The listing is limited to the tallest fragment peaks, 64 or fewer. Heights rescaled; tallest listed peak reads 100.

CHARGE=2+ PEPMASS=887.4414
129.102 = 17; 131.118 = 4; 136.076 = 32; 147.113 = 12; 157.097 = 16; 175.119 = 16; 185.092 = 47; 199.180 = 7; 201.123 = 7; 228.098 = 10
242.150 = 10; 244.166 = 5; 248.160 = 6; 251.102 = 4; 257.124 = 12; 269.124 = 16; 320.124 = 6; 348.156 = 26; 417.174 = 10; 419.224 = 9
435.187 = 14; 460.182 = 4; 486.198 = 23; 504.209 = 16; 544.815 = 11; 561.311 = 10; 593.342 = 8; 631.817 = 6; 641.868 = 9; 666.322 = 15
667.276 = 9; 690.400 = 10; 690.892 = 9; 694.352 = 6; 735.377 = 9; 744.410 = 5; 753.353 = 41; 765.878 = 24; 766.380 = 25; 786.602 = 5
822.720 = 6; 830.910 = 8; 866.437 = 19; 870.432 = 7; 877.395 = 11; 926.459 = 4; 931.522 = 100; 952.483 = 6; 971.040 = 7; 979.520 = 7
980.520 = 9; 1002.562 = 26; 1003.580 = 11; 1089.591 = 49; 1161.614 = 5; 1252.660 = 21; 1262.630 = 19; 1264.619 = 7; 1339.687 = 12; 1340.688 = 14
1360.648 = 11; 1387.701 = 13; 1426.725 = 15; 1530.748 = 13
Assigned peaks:
931.522 y9
1089.591 y11
185.092 b2
136.076 imm Y
348.156 b3
1002.562 y10
1252.660 y12
504.209 b5-18
157.097 a2
175.119 y1
1426.725 y14
1340.688 y13 M+1
435.187 b4
1339.687 y13
417.174 b4-18
667.276 b6-18
830.910 y16^2
201.123 int(SL)
251.102 int(YS)
Call: [Delta:H(2)C(2)]-SAYSSYSAPVSSSLSVR
Match confidence: highly likely
Modified residues: an acetaldehyde adduct on the N-terminus | Share of listed intensity explained: 47% | Bonds covered: 9 of 16 | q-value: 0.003 | Measured neutral mass: 1772.868 Da

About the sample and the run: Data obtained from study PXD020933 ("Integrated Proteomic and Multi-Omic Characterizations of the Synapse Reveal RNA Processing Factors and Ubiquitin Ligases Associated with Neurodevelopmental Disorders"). Species in the dataset: Homo sapiens and Mus musculus. Experimental condition: strain: hiPSC-derived induced neurons; material: induced neurons; time: 3 weeks; extract: postsynaptic density fraction. The proteins were cleaved with trypsin. Mass spectrometer Q Exactive, fragmentation HCD.